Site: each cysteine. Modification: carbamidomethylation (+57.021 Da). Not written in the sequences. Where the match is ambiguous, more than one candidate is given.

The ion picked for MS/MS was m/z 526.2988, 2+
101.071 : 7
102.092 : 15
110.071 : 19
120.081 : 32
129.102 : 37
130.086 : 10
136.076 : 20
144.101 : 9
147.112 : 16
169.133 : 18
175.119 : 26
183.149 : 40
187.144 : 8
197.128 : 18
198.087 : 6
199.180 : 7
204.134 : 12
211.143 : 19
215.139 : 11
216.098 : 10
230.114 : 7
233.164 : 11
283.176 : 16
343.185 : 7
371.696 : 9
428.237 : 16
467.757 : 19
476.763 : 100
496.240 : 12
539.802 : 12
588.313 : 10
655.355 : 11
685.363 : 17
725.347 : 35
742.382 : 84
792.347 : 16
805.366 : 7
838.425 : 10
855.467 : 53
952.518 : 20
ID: VPLSEHTIR
Confidence: high
Lower-ranked matches: none in contention
Modified residues: none
Calculated monoisotopic mass: 1050.5822 Da
Bonds covered: 5 of 8
Protein match: Actin-like protein 7A (ACTL7A, Q9Y615)
Position in protein: 292-300
Protein's organism: Homo sapiens
Precursor neutral mass: 1050.583 Da
Fragment assignments: 476.763 [y8++], 742.382 [y6], 855.467 [y7], 183.149 [internal-PL-CO], 175.119 [y1], 952.518 [y8], 467.757 [y8-H2O++], 110.071 [H immonium], 211.143 [internal-PL], 197.128 [b2], 169.133 [a2], 428.237 [y7++], 655.355 [y5], 215.139 [internal-TI], 371.696 [y6++], 187.144 [internal-TI-CO]

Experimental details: The material is from Homo sapiens. Ejaculated human spermatozoa proteins fractionated and trypsin-digested; shotgun LC-MS/MS on Q Exactive instruments, with targeted LC-SRM and immunohistochemistry validation. Recorded for this sample: material: ejaculated spermatozoa. Proteins were subjected to digestion with trypsin. MS/MS fragmentation: HCD.